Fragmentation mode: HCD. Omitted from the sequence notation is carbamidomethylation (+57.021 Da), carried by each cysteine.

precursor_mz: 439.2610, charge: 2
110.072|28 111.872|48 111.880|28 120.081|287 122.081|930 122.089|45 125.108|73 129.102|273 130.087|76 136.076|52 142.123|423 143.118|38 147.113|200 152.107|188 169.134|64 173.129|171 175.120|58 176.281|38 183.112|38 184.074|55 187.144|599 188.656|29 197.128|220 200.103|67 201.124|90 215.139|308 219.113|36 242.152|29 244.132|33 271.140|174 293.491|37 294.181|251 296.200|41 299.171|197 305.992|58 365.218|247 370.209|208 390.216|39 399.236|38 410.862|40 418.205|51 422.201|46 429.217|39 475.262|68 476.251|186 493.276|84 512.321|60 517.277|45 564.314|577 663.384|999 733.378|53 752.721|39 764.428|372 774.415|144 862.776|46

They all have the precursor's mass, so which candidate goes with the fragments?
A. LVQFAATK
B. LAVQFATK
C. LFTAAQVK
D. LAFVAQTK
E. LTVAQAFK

Selected: E, LTVAQAFK.

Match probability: 99%
Peak assignments: y6 (663.384); a2 (187.144); y5 (564.314); y7 (764.428); b2 (215.139); imm(F) (120.081); y1-H2O (129.102); y2 (294.181); y3 (365.218); b2-H2O (197.128); internal VAQA (370.209); y1 (147.113); internal VAQ (299.171); y4-NH3 (476.251); internal AQA (271.140); internal TV-CO (173.129); internal TV (201.124); y4 (493.276); y1-NH3 (130.087); internal AQ (200.103); b3-H2O (296.200); internal TV-H2O (183.112); internal AF (219.113)